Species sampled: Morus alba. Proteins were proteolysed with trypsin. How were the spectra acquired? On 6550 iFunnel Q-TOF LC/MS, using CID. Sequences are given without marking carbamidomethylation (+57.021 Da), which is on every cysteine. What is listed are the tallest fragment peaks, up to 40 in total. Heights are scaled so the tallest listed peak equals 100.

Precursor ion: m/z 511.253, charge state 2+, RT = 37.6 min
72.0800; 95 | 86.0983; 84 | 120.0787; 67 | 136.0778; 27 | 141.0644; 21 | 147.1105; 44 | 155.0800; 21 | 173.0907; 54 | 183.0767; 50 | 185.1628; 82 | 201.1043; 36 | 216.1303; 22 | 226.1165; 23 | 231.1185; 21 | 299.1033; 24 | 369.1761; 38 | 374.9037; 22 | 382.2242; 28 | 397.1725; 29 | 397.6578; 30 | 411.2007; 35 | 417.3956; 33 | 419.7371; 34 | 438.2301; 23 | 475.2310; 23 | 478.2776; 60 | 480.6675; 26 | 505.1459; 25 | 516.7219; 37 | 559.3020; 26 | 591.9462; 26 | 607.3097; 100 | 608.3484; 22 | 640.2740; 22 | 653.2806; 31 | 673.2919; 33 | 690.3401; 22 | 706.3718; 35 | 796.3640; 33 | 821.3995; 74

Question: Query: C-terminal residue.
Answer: Lysine, K.

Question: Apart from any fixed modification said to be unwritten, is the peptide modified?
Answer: No, there is none to report.

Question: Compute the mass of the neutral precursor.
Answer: Multiplying (m/z − 1.00728) by 2 gives a neutral mass of 1020.491 Da.

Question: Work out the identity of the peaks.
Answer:
imm(V) 72.0800
imm(L/I) 86.0983
y1 147.1105
a2 173.0907
b2-18 183.0767
y4-17(2+) 231.1185
b4-18 397.1725
y7(2+) 411.2007
y4 478.2776
y5 607.3097
y6 706.3718
y7 821.3995

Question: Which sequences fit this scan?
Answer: EADVESMIK
Match confidence: probable